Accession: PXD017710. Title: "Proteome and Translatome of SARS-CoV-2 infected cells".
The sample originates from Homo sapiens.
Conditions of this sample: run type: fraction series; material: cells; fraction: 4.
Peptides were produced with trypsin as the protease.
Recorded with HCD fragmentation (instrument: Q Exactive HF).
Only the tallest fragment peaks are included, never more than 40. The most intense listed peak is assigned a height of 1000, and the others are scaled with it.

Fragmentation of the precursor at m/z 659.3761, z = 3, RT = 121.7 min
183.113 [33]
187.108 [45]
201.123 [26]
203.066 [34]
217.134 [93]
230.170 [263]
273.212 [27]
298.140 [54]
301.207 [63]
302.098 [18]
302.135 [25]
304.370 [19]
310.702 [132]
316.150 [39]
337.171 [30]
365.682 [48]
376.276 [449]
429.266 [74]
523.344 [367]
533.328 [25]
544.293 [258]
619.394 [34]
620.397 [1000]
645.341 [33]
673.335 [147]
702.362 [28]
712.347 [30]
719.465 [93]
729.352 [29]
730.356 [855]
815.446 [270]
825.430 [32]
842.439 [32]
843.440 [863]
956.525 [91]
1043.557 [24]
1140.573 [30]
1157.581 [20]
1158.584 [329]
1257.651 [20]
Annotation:
- 376.276: y1 +K(+229.16)
- 523.344: y2 +F
- 620.397: y3 +P
- 310.702: y3++
- 719.465: y4 +V
- 301.207: b1 +(+229.16)-A
- 429.266: b2 +Q
- 544.293: b3 +D
- 673.335: b4 +E
- 730.356: b5 +G
- 843.440: b6 +L
- 956.525: b7 +L
- 1043.557: b8 +S
- 1158.584: b9 +D
- 1257.651: b10 +V
- 712.347: b5-H2O
- 825.430: b6-H2O
- 1140.573: b9-H2O
- 273.212: a1
- 645.341: a4
- 702.362: a5
- 815.446: a6
- 183.113: internal-LS-H2O
- 201.123: internal-LS
- 203.066: internal-SD
- 298.140: internal-LSD-H2O
- 302.098: internal-DEG
- 302.135: internal-SDV
- 316.150: internal-LSD
- 230.170: intact tag
Best candidate: (+229.16)-AQDEGLLSDVVPFK(+229.16) [secure, 99%]
Calculated monoisotopic mass: 1975.1032 Da | Error: +1.7 ppm | Share of listed intensity explained: 94% | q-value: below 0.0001 | Protein: Trifunctional enzyme subunit beta, mitochondrial (HADHB, P55084) | Protein positions: 255-268 | Organism: Homo sapiens | Neutral mass: 1975.106 Da | Residues the ladder does not order: none